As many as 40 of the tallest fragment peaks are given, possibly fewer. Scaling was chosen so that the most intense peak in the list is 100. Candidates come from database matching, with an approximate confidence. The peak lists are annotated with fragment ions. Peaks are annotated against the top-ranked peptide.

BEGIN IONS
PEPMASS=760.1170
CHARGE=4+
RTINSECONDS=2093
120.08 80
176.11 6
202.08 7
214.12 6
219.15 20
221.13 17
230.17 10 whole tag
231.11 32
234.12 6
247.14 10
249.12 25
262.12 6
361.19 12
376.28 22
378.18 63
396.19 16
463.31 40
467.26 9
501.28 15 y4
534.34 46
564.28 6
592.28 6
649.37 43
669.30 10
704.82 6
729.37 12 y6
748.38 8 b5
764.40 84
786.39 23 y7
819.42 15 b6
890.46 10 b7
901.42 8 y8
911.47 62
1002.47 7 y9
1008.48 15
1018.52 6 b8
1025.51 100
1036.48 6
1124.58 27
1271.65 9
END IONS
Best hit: [TMT6plex]-NM[Oxidation]VTGAAQM[Oxidation]DGAILVC[Carbamidomethyl]AATDGPMPQTR - 90%
Modifications: a TMT 6/10/11-plex tag on the N-terminus, oxidation on M2, oxidation on M9 and carbamidomethylation on C16
Chemical formula: C121[13C]4H210N35[15N]O43S4
Calculated monoisotopic mass: 3036.4340 Da
Error: +1.6 ppm
Matched intensity: 13%
Backbone bonds with an ion: 9 of 26
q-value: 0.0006
From protein: Elongation factor Tu (tuf, A0A0N0ZV85)
Protein positions: 91-117
Neutral mass: 3036.439 Da
Residues the ladder does not order: N1-G5, M9-A18, P22-M23, P24-R27

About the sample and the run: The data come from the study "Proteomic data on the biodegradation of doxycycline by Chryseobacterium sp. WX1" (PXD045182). The sample material stems from Chryseobacterium sp. P567. Protease: trypsin. Fragmentation by HCD; spectra measured on Orbitrap Exploris 480.